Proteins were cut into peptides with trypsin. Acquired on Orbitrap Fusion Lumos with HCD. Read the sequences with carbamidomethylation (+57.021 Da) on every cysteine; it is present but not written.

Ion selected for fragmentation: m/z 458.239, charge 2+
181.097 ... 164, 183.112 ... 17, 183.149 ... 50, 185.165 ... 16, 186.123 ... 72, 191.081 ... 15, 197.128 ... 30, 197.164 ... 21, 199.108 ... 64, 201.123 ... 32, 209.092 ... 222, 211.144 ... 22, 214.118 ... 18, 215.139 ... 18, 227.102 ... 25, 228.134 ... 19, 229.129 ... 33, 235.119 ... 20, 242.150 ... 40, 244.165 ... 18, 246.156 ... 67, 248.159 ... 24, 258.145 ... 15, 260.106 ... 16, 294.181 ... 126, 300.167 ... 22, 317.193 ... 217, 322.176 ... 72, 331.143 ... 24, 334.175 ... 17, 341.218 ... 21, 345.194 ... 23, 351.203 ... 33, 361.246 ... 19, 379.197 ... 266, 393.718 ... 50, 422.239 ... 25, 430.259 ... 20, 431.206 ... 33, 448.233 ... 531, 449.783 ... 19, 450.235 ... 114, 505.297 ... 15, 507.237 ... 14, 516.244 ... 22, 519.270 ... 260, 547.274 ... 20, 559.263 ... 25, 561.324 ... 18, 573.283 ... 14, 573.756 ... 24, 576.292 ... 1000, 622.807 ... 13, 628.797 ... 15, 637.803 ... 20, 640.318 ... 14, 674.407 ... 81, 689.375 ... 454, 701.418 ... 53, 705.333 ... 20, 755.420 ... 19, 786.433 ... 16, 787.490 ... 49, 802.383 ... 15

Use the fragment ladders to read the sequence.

Given a precursor m/z of 458.239 and a charge of 2+, the neutral mass equals 914.463 Da.

Stepping through the y ions from the C-terminus, beginning from water plus a proton (19.018):
y2 246.156: +227.138 = a gap that fits A + R, or L/I + N, or Q + V (order open)
y3 317.193: +71.037 = A
y4 448.233: +131.040 = M
y5 519.270: +71.037 = A
y6 576.292: +57.022 = G
y7 689.375: +113.083 = L/I
y8 786.433: +97.058 = P
The gap from the last y ion to the whole peptide (MH+) is 129.04, which corresponds to E

Combined: EPLGAMA[227.138 Da]. These steps give only the mass of each gap. I and L are not distinguished.

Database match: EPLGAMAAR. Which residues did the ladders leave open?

AR accounts for the 227.138 gap (calc. 227.138).
Peptide mass: 914.464 Da (calculated).

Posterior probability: 99%
Peaks accounted for: y6 576.292 | y4 448.233 | y7 689.375 | b4-H2O 379.197 | y5 519.270 | b2-H2O 209.092 | y3 317.193 | b5-H2O 450.235 | b3-H2O 322.176 | y2 246.156 | a2 199.108 | y8++ 393.718 | int. PL-CO 183.149 | int. LGA 242.150 | y2-NH3 229.129 | y4-NH3 431.206 | y6-NH3 559.263 | b2 227.102 | int. GAMA 331.143 | y7++ 345.194 | int. PL 211.144 | y3-NH3 300.167 | y8 786.433 | int. GAM 260.106